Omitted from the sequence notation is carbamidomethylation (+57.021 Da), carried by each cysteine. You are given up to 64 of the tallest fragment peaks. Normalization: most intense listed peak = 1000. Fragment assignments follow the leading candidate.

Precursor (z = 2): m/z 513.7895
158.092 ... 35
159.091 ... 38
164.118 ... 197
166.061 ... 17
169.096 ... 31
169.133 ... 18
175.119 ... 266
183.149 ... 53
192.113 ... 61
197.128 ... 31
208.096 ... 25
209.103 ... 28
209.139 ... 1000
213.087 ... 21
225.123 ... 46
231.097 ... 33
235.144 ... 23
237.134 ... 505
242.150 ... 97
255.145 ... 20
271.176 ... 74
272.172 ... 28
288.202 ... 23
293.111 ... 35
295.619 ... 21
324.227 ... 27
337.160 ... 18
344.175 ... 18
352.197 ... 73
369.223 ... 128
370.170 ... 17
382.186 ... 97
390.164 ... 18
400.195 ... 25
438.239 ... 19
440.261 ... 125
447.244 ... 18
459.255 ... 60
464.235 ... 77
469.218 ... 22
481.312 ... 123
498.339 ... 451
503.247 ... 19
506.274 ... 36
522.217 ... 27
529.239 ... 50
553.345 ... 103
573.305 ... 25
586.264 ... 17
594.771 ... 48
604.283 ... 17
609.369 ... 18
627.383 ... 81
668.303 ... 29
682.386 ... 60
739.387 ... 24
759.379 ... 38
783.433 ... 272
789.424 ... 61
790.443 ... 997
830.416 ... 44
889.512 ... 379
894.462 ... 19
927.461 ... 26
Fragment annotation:
175.119	y1
288.202	y2
498.339	y4
627.383	y5
790.443	y6
889.512	y7
237.134	b2
400.195	b3
529.239	b4
158.092	y1-NH3
271.176	y2-NH3
481.312	y4-NH3
609.369	y5-H2O
382.186	b3-H2O
209.139	a2
293.111	int(YE)
324.227	int(PII)
390.164	int(YEP)
503.247	int(YEPI)
Sequences that fit: {"HVYEPIIR": "very high"}
Theoretical neutral mass: 1025.5658 Da; Intensity explained: 66%; Bonds covered: 6 of 7; Neutral mass: 1025.564 Da; Residues whose order the peaks leave open: P5-I6
Probably mixed in: VPAWNPSQK [z=2] - b2 197.128, y4 459.255, y6 759.379, y7 830.416, y8 927.461

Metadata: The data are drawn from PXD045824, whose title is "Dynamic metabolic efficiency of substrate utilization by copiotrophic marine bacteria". Species in the dataset: Alteromonas macleodii and Ruegeria pomeroyi DSS-3. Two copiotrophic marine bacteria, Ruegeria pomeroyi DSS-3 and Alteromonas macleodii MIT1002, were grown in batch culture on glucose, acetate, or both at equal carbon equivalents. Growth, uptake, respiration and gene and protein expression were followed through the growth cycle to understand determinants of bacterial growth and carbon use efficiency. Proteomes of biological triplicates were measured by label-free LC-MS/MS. Sample details: strain: DSS-3; material: cells; medium: acetate. For digestion, trypsin was used. The mass spectrometer was Orbitrap Fusion.